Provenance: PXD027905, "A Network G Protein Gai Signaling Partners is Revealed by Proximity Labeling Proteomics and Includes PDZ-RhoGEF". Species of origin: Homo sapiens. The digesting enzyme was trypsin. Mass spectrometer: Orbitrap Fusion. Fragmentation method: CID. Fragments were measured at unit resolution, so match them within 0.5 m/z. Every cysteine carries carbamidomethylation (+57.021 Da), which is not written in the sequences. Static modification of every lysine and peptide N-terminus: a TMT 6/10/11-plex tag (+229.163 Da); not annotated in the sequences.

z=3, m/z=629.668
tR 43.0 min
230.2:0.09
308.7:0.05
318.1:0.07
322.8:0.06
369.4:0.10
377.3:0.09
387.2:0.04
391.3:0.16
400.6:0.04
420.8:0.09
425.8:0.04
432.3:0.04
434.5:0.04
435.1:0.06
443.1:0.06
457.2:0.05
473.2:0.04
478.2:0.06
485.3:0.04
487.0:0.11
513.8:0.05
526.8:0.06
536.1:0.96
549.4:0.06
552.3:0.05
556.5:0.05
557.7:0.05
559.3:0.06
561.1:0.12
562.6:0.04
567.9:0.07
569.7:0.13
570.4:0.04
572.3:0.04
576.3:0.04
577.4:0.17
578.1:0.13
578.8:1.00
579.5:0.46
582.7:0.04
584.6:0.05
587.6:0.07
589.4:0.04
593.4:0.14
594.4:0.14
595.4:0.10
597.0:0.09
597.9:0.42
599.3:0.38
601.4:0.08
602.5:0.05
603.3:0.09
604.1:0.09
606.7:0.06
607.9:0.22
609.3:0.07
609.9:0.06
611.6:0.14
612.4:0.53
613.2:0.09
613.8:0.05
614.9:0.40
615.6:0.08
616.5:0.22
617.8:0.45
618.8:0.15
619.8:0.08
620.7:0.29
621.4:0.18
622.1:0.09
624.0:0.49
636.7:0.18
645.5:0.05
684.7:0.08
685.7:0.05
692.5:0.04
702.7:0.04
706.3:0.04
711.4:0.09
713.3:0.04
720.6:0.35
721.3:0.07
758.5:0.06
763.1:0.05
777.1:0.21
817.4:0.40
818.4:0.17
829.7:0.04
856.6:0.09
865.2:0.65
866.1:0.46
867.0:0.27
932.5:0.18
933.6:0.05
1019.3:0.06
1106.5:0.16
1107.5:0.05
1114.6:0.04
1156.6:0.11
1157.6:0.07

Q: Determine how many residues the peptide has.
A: It contains 13 residues.

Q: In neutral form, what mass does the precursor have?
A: 1885.982 Da = 3 × (m/z − 1.00728).

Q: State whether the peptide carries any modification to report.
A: No, there is none to report.

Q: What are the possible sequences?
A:
  KGHSSDSNPAICR - 99%

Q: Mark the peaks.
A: 391.3 b3++ | 536.1 b6++ | 579.5 b7++ | 587.6 b1+ | 599.3 y5-NH3+ | 616.5 y5+ or a2+ | 622.1 y11++ | 624.0 parent-H2O+++ | 636.7 b8++ | 711.4 b10-H2O++ | 720.6 b10++ | 777.1 b11++ | 817.4 y7+ | 818.4 y7+ isotope | 932.5 y8+ | 933.6 y8+ isotope | 1106.5 y10+ | 1107.5 y10+ isotope

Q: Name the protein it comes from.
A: RRP12-like protein (RRP12, Q5JTH9), residues 20 to 32.

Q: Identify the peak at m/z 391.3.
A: The peak at m/z 391.3 belongs to b3++, i.e. the first 3 residues (KGH), charge 2+.